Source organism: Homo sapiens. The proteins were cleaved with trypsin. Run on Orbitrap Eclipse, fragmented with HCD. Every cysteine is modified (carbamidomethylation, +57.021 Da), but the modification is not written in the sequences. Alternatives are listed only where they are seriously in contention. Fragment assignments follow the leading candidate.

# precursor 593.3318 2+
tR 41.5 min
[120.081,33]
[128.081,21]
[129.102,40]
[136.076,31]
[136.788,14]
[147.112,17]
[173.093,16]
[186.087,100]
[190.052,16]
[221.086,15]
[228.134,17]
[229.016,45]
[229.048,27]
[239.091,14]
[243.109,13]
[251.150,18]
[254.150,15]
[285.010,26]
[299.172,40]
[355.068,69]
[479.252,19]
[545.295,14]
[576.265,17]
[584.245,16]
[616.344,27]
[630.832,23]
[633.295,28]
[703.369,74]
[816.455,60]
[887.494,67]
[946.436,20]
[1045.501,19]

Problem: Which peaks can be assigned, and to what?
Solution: y1 +K at 147.112 | y5 at 545.295 | y6 +A at 616.344 | y7 +S at 703.369 | y8 +L at 816.455 | y9 +A at 887.494 | b2 +AN at 186.087 | b3 +I at 299.172 | y1-H2O at 129.102 | internal NI at 228.134 | internal AGN at 243.109

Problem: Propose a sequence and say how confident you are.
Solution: {"ANIALSAGNVQK": 0.99}

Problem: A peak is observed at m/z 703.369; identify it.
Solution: m/z 703.369 is due to y7, that is, the last 7 residues (SAGNVQK), charge 1+.

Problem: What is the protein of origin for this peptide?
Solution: Isoform 4 of BTB/POZ domain-containing protein 8 (BTBD8, Q5XKL5-4), residues 1631 to 1642.